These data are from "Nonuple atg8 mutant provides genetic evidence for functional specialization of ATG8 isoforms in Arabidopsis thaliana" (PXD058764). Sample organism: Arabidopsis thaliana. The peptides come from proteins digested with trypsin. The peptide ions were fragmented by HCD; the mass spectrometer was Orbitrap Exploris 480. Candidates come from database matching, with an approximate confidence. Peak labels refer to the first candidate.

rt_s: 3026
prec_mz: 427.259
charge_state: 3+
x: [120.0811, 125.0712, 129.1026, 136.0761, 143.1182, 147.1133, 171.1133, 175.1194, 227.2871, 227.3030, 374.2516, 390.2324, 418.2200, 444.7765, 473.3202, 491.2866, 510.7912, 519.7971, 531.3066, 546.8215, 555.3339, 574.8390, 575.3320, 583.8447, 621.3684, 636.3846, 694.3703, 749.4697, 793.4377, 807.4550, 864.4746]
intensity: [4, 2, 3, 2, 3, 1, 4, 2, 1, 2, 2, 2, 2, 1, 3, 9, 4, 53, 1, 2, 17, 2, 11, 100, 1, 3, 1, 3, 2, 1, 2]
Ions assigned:
- y1, 147.1133
- y3, 374.2516
- y4, 473.3202
- y5, 636.3846
- y6, 749.4697
- y9++, 555.3339
- y10++, 583.8447
- b2, 171.1133
- b5, 531.3066
- b7, 807.4550
- y1-H2O, 129.1026
- y7-NH3++, 444.7765
- y9-NH3++, 546.8215
- y10-NH3++, 575.3320
- a2, 143.1182
- GGFR internal, 418.2200
- imm F, 120.0811
- imm Y, 136.0761
Proposed peptides: {"LGGFRLYVARK": 0.99}
Molecular formula: C60H98N18O13 | Cleavages seen: 7 of 10 | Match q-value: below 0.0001 | Measured neutral mass: 1278.755 Da | Residues whose order the peaks leave open: G3-R5, A9-R10